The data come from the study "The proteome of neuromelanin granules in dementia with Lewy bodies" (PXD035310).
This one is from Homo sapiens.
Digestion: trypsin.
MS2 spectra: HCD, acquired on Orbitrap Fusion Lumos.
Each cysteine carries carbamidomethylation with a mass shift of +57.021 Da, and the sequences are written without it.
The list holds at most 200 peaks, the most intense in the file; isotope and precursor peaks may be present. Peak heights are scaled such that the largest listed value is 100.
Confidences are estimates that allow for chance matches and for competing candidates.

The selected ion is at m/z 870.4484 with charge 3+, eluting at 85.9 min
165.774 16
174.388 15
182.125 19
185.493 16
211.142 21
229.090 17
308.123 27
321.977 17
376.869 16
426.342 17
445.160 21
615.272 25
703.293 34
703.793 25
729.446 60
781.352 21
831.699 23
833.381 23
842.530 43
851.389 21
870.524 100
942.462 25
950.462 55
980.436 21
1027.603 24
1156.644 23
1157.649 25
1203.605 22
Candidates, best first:
1. VQHDLNSGVFNNQENAIIQEIVK - high
Chemical formula: C113H181N33O38 | Matched intensity: 36% | Backbone bonds with an ion: 6 of 22 | Precursor neutral mass: 2608.323 Da | Order taken from the database: V1-G8, F10-Q13, N15-A16, I18-K23
Peak assignments: 729.45 -> y6; 833.38 -> b8-H2O; 842.53 -> y7; 851.39 -> b8; 950.46 -> b9; 1027.60 -> y9; 1156.64 -> y10; 1157.65 -> y10 M+1